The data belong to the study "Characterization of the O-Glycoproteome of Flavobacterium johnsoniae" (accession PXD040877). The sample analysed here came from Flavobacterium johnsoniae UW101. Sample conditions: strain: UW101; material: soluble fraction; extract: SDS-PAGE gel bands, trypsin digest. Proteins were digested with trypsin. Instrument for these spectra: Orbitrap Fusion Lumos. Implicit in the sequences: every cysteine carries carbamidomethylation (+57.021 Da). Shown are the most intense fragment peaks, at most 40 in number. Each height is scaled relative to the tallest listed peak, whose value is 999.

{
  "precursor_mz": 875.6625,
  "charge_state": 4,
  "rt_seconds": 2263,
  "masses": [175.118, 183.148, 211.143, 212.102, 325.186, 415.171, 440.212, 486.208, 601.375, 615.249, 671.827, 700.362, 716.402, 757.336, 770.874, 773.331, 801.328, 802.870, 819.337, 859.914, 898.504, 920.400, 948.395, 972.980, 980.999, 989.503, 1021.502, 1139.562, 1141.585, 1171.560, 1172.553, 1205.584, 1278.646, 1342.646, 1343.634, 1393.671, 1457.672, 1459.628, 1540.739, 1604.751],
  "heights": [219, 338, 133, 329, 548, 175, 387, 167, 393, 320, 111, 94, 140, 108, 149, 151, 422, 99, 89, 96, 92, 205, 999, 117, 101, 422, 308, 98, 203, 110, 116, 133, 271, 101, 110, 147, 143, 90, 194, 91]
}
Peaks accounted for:
mz,ion
175.118,y1
601.375,y5
716.402,y6
1205.584,y10
1342.646,y11
671.827,y11++
1457.672,y12
1604.751,y13
802.870,y13++
972.980,y16++
1021.502,y17++
1171.560,y20++
415.171,b3
486.208,b4
615.249,b5
801.328,b6
948.395,b7
898.504,y8-CH4SO
1141.585,y10-CH4SO
1278.646,y11-CH4SO
1393.671,y12-CH4SO
1540.739,y13-CH4SO
770.874,y13-CH4SO++
989.503,y17-CH4SO++
1139.562,y20-CH4SO++
773.331,a6
920.400,a7
183.148,internal PI-CO
211.143,internal PI
212.102,internal PN
325.186,internal PIN
440.212,internal PIND
700.362,internal PNLIFD
Candidate peptides:
1. NYHAEWFPINDAPNLIFDHNEM[+15.9949]VDNAIKR [firm]
Chemical formula: C157H227N43O47S | Explained intensity: 92% | Bond coverage: 15 of 28 | Neutral mass: 3498.621 Da